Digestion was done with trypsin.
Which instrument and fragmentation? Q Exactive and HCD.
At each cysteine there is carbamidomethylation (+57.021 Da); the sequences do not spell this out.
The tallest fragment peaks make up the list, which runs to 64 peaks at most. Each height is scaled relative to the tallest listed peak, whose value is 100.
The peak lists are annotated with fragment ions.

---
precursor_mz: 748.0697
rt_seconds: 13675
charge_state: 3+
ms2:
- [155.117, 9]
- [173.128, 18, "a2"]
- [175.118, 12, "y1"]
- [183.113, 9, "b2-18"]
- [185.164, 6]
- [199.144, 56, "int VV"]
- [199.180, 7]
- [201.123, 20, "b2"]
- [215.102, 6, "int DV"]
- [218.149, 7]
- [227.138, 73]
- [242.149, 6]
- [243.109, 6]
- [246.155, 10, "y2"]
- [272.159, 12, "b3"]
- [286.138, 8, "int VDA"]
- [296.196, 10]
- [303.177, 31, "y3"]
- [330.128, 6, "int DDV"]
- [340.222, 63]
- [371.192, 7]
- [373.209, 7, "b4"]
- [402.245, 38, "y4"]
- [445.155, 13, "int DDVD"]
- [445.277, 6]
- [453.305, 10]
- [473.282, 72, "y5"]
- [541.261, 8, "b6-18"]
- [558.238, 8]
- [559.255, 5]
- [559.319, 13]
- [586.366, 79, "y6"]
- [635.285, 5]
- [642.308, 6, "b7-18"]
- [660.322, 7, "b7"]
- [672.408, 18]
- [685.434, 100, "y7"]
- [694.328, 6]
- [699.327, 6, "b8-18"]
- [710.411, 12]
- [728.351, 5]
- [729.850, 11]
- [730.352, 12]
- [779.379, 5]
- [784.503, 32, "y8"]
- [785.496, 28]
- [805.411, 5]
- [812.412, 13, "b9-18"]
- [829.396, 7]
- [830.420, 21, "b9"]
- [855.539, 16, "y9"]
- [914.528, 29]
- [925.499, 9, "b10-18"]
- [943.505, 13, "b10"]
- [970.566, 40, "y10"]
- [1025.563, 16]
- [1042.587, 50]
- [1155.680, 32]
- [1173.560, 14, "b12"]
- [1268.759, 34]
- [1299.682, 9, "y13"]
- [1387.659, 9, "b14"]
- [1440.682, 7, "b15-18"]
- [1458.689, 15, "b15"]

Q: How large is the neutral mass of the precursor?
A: 2241.187 Da, which is the difference m/z − 1.00728 multiplied by 3.

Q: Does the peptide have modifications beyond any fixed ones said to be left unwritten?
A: No, nothing to report.

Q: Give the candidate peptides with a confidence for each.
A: SLATGETGLIDDVDAVVLAVGAR
P(correct): 99%

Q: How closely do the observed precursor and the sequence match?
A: Error +0.9 ppm vs. calculated m/z 748.0690.